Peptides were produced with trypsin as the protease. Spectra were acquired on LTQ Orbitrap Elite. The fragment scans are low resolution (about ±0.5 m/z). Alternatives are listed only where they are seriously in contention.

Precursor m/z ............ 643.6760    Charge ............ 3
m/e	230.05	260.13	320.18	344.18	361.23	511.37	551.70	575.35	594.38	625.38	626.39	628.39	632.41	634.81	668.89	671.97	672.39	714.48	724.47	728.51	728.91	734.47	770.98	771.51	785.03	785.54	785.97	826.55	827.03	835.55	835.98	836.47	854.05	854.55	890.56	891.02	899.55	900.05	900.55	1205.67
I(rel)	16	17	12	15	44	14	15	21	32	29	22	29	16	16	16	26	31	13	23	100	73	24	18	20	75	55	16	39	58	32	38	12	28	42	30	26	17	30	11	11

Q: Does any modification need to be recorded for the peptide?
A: No, none to report.

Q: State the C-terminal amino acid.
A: That is leucine or isoleucine (L/I).

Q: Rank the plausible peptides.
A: GFDAALSALEMVHLLTQI (99%)

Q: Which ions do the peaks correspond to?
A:
260.13	y2
320.18	b3
344.18	y3-NH3
361.23	y3
575.35	b6
594.38	b12-H2O++
625.38	y11-H2O++
634.81	y11++
668.89	y12-H2O++
671.97	b13++
724.47	y6
728.51	b14++
734.47	y13++
785.03	b15++
826.55	b16-H2O++
835.55	b16++
854.05	y16-H2O++
890.56	b17-H2O++
899.55	b17++
1205.67	b12

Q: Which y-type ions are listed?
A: y2, y3, y6, y11 and y13.

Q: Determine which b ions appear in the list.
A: b3, b6, b12, b13, b14, b15, b16 and b17.

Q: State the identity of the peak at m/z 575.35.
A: m/z 575.35 represents b6, namely the first 6 residues (GFDAAL), charge 1+.